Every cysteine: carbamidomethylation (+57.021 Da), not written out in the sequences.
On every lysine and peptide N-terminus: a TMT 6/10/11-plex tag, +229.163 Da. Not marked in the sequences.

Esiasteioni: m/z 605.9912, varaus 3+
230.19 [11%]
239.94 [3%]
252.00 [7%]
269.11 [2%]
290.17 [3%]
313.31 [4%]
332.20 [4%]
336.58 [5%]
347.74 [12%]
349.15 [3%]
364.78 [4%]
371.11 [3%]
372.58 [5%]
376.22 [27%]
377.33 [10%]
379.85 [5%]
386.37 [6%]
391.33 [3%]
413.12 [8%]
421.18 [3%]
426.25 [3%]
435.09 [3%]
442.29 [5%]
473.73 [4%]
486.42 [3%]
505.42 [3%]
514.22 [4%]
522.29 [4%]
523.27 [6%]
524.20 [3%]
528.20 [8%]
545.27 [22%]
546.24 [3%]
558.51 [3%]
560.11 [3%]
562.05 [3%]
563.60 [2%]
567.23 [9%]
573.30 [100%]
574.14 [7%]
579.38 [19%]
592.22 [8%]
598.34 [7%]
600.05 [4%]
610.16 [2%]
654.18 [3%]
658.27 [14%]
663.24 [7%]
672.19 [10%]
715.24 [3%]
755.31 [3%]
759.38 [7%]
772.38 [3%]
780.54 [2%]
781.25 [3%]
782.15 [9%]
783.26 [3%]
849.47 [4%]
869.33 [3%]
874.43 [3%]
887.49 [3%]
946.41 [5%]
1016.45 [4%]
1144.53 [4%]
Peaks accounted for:
* 376.22 = y1 +K
* 523.27 = y2 +F
* 386.37 = b1 +R
* 772.38 = b5
* 869.33 = b6 +P
* 592.22 = y3-98
* 663.24 = y4-98
* 332.20 = y4-98^2
* 849.47 = y5-98
* 946.41 = y6-98
* 473.73 = y6-98^2
* 598.34 = b9-98^2
* 672.19 = y3-18 or b10-98^2
* 377.33 = y1+i
Likeliest peptide: REGVTPWAS(+79.97)FK [99%]
Modified residues: phosphorylation on S9; Elemental formula: C75[13C]8H129N18[15N]2O23P; Theoretical neutral mass: 1814.9486 Da; Mass error: +1.7 ppm; Bonds covered: 5 of 10; Protein's organism: Homo sapiens; Precursor neutral mass: 1814.952 Da; Order not fixed by the main ion series: E2-T5, W7-S9

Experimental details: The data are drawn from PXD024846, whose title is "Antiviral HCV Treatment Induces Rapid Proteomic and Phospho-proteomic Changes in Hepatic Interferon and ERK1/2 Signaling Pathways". The biological material was derived from Homo sapiens. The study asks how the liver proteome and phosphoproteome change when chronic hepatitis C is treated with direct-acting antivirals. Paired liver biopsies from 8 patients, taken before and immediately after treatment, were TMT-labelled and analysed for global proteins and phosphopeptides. Sample details: material: liver biopsy; clinical group: chronic hepatitis C virus infection; treatment: before and after direct-acting antiviral therapy mixed in TMT plex. MS used: Orbitrap Fusion. Expect fragment mass errors of up to 0.5 m/z.